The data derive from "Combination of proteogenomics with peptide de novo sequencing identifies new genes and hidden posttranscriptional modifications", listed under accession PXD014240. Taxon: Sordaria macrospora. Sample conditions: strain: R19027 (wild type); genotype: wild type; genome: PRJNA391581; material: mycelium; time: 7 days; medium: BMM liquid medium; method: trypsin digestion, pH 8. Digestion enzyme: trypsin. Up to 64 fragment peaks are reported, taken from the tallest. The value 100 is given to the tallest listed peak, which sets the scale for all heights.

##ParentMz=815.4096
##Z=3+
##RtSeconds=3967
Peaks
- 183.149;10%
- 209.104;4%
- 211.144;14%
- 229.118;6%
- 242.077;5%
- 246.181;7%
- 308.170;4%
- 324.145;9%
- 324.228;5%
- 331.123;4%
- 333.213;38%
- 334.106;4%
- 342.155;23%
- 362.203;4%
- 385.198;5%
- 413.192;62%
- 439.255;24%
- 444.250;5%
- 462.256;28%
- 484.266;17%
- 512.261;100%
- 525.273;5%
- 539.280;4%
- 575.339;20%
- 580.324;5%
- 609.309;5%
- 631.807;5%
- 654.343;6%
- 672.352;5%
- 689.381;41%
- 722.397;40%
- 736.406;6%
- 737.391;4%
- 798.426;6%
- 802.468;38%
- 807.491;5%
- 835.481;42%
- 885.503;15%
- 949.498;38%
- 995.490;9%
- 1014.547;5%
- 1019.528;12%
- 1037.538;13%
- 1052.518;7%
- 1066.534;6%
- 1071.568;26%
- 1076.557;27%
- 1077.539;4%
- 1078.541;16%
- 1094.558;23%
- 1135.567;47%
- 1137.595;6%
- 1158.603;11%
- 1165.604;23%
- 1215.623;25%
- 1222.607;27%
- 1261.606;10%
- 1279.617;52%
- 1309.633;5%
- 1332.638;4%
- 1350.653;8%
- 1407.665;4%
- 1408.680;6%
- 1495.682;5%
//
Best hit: GFHAVPLLDSGAGSGEM(ox)LNLESVK [almost certain, 99%]
Error: +0.7 ppm
Matched intensity: 91%
Bond coverage: 19 of 23
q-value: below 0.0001
From protein: Uncharacterized protein (SMACR_02229, A0A8S8ZSZ6)
Taxon: Sordaria macrospora
Order not shown by the fragments: G1-H3, D9-S10, V23-K24
Marked peaks: b5 (512.261) | b4 (413.192) | y12 (1279.617) | y10 (1135.567) | b8 (835.481) | y6 (689.381) | b7 (722.397) | y8 (949.498) | y3 (333.213) | y7 (802.468) | y4 (462.256) | b11-H2O (1076.557) | b13 (1222.607) | y10-CH4SO (1071.568) | y12-CH4SO (1215.623) | int. PLLD (439.255) | b12 (1165.604) | b3 (342.155) | b11 (1094.558) | y5 (575.339) | a5 (484.266) | y9 (1078.541) | y8-CH4SO (885.503) | int. PL (211.144) | b10 (1037.538) | b10-H2O (1019.528) | y11-CH4SO (1158.603) | int. PL-CO (183.149) | y12-H2O (1261.606) | b3-H2O (324.145) | y13 (1350.653) | y2 (246.181) | a12 (1137.595) | int. LD (229.118) | y14 isotope (1408.680) | y9-CH4SO (1014.547) | a4 (385.198) | a8 (807.491) | b6 (609.309) | int. PLL (324.228) | y6-NH3 (672.352) | int. HA (209.104) | int. HAV (308.170) | int. DSGA (331.123) | y14 (1407.665) | y13-H2O (1332.638) | int. GEM(ox) (334.106)